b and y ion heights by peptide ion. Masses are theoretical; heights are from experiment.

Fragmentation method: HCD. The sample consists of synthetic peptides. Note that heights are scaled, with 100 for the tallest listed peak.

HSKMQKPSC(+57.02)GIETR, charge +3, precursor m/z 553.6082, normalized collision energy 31
175.119: 10.1 y1
225.098: 44.3 b2
276.167: 50.1 y2
353.193: 5.7 b3
368.176: 2.8 y6(2+)
370.697: 40.0 b6(2+)
405.209: 8.1 y3
419.224: 10.2 b7(2+)
460.219: 70.4 y8(2+)
462.740: 5.1 b8(2+)
484.234: 5.1 b4
518.293: 3.3 y4
524.266: 15.7 y9(2+)
542.755: 4.9 b9(2+)
575.315: 22.9 y5
588.296: 4.2 y10(2+)
612.292: 20.0 b5
627.808: 5.4 b11(2+)
653.816: 18.8 y11(2+)
692.329: 23.3 b12(2+)
717.863: 50.5 y12(2+)
735.345: 22.1 y6
740.387: 20.6 b6
742.853: 3.4 b13(2+)
761.379: 67.4 y13(2+)
822.377: 30.6 y7
919.430: 100.0 y8
1047.525: 7.5 y9
1175.584: 2.7 y10

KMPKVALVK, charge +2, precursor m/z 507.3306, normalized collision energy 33
147.113: 52.2 y1
246.181: 9.4 y2
260.143: 11.6 b2
359.265: 4.4 y3
377.763: 29.2 y7(2+)
430.302: 11.2 y4
443.283: 7.9 y8(2+)
529.371: 14.1 y5
657.466: 10.5 y6
754.519: 100.0 y7
768.480: 5.9 b7
867.548: 6.6 b8
885.559: 12.4 y8

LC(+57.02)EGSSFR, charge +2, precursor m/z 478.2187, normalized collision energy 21
175.119: 1.4 y1
274.122: 54.9 b2
322.187: 1.1 y2
341.661: 0.2 y6(2+)
403.165: 10.4 b3
409.219: 3.1 y3
421.677: 43.0 y7(2+)
460.186: 1.3 b4
496.251: 4.2 y4
547.218: 0.5 b5
553.273: 31.4 y5
682.315: 100.0 y6
781.319: 0.2 b7
842.346: 20.1 y7

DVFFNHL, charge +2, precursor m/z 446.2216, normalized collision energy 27
132.102: 32.4 y1
215.103: 22.1 b2
269.161: 16.4 y2
339.174: 20.9 y5(2+)
362.171: 5.3 b3
383.204: 15.0 y3
530.272: 39.6 y4
677.341: 100.0 y5